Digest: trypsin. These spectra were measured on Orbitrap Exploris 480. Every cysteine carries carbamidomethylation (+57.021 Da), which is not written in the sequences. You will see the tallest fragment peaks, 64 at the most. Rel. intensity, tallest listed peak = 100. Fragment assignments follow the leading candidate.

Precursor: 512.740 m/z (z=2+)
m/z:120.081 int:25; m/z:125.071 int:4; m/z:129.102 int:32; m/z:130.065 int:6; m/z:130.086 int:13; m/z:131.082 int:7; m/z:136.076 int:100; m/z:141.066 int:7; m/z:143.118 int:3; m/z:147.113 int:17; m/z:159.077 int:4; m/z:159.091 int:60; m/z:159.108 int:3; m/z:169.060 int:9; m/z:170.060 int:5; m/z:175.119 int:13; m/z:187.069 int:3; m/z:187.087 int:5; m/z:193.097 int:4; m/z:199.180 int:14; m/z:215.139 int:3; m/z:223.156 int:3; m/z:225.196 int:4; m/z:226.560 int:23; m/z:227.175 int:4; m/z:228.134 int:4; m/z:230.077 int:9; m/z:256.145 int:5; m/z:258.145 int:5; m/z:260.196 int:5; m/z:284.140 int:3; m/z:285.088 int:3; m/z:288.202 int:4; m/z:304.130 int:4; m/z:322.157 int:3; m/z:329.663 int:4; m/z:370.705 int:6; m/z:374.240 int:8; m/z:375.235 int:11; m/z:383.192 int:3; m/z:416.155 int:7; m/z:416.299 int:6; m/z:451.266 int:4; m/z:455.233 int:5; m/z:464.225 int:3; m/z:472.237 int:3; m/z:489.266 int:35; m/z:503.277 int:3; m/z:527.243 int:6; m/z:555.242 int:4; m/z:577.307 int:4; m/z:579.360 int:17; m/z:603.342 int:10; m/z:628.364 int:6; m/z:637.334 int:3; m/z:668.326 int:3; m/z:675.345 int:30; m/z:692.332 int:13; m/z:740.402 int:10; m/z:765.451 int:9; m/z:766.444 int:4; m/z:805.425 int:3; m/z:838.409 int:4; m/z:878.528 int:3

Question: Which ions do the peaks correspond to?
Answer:
- 147.113: y1
- 260.196: y2
- 374.240: y3
- 489.266: y4
- 675.345: y5
- 838.409: y6
- 187.069: b2
- 129.102: y1-H2O
- 130.086: y1-NH3
- 472.237: y4-NH3
- 329.663: y5-NH3 2+
- 169.060: b2-H2O
- 159.077: a2
- 228.134: internal-NL
- 230.077: internal-DN
- 416.155: internal-WDN
- 136.076: immonium Y
- 159.091: immonium W

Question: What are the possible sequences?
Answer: EGYWDNLK, probability 99%

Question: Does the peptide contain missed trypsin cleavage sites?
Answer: None.

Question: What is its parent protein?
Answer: Glycosylase (Ferpe_1715, H9UE28), residues 180 to 187.

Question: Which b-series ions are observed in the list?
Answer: b2.